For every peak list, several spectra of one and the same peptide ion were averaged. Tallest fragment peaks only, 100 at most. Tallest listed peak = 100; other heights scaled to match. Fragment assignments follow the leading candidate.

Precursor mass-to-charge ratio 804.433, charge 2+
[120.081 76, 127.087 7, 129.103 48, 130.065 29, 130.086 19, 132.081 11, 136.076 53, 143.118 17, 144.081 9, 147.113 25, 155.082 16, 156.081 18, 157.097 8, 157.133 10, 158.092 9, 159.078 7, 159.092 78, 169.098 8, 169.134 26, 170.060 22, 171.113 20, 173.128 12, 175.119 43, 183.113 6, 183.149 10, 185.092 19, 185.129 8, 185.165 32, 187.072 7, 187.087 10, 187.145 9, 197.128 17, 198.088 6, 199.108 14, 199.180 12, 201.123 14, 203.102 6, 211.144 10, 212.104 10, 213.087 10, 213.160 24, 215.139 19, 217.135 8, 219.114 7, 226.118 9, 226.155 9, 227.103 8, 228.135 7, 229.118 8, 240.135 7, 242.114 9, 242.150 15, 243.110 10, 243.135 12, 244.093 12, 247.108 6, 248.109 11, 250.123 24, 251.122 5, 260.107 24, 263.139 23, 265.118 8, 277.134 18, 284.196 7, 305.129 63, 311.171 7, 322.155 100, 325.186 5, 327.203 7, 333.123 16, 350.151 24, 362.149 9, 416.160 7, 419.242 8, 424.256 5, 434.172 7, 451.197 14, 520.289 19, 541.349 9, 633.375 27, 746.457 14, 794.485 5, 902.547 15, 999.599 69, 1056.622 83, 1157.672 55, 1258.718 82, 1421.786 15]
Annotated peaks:
- 263.139: y2 +PF
- 419.242: y3 +R
- 520.289: y4 +T
- 633.375: y5 +L
- 746.457: y6 +L
- 902.547: y8 +VG
- 999.599: y9 +P
- 1056.622: y10 +G
- 1157.672: y11 +T
- 1258.718: y12 +T
- 1421.786: y13 +Y
- 350.151: b2 +WY
- 451.197: b3 +T
- 322.155: a2
- 127.087: internal GP-CO
- 129.103: internal VG-CO
- 143.118: internal GL-CO
- 155.082: internal GP
- 157.097: internal VG
- 159.078: internal TG
- 169.134: internal PV-CO
- 171.113: internal GL
- 185.092: internal TT-H2O
- 187.145: internal LT-CO
- 197.128: internal PV
- 203.102: internal TT
- 215.139: internal LT
- 247.108: internal YT-H2O
- 265.118: internal YT
- 284.196: internal GLL
- 311.171: internal GPVG
- 120.081: imm F
- 136.076: imm Y
- 159.092: imm W
Candidate: WYTTGPVGLLTRPF
Confidence: 99%
PTMs: none
Molecular formula: C78H114N18O19
Share of listed intensity explained: 58%
Bond coverage: 11 of 13
Protein match: Glycine betaine/proline betaine transport system permease protein ProW (proW, P14176)
Location: 339-352
Protein's organism: Escherichia coli
Order not fixed by the main ion series: V7-G8, P13-F14

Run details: Source organism: Escherichia coli. Fragmentation type: HCD.